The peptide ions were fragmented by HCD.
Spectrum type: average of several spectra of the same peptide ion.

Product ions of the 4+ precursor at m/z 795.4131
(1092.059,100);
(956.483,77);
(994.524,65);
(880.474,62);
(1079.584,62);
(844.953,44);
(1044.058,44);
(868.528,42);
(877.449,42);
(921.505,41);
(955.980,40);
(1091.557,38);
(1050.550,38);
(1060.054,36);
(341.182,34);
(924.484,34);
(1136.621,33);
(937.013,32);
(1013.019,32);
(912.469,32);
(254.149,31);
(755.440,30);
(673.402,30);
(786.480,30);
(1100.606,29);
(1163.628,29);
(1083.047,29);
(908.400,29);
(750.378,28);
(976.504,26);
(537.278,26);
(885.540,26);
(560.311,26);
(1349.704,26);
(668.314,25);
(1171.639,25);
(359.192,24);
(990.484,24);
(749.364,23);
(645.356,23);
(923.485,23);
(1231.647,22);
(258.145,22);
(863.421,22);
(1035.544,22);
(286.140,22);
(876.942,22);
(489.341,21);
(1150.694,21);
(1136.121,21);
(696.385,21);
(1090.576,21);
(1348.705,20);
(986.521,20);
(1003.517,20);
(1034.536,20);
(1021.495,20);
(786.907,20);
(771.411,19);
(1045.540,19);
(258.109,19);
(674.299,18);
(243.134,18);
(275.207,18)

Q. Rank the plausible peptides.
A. VTSEEQYAIAVDLAFEFDHKVIVEQGIK, high, 99%

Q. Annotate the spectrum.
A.
994.52: y17(2+)
880.47: y15(2+)
1079.58: y19(2+)
844.95: y14(2+)
1044.06: y18(2+)
868.53: y8-NH3
1136.62: y20(2+) 13C
937.01: y16(2+)
786.48: y7
908.40: b8
885.54: y8
1171.64: y21(2+)
1035.54: y18-NH3(2+)
286.14: internal AVD
1150.69: y10
1136.12: y20(2+)
696.39: y18(3+)
1021.50: b9
771.41: y13(2+)
674.30: b6

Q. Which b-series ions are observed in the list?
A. b6, b8 and b9.

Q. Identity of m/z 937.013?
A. m/z 937.013 corresponds to y16(2+), i.e. the last 16 residues (LAFEFDHKVIVEQGIK), charge 2+.

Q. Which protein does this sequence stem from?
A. D-alanine--D-alanine ligase A (ddlA, P0A6J8), residues 198 to 225.